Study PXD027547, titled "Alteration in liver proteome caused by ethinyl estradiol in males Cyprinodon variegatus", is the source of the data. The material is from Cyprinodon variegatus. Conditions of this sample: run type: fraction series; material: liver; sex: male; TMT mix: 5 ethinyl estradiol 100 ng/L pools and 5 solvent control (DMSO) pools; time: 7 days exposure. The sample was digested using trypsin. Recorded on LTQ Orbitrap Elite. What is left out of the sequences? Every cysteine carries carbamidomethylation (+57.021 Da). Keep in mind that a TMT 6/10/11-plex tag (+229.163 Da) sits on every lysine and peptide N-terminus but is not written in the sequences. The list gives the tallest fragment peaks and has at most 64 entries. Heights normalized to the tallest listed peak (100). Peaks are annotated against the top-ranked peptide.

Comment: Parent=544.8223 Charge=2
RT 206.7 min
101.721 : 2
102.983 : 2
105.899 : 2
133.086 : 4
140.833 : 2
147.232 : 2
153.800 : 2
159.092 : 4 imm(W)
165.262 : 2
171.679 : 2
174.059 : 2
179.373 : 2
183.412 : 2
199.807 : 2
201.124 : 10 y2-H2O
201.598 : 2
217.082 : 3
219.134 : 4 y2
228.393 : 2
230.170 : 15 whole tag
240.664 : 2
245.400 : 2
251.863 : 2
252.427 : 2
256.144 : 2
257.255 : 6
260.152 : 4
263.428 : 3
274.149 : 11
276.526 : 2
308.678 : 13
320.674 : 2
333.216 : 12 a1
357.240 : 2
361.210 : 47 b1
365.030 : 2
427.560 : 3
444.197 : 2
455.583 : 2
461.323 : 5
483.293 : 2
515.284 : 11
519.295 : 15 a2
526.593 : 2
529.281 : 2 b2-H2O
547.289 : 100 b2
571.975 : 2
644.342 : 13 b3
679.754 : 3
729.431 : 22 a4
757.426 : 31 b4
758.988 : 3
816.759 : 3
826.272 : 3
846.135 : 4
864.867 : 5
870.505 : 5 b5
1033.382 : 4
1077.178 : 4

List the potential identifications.
MWPLLLS
How sure: 95%

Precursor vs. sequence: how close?
The computed m/z is 544.8224; the error is therefore -0.2 ppm.

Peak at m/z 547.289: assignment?
m/z 547.289 is labelled b2, which refers to the first 2 residues (MW), charge 1+.

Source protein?
Flavin-containing monooxygenase (A0A3Q2CCF3), residues 367 to 373 (shared; other genes: 2).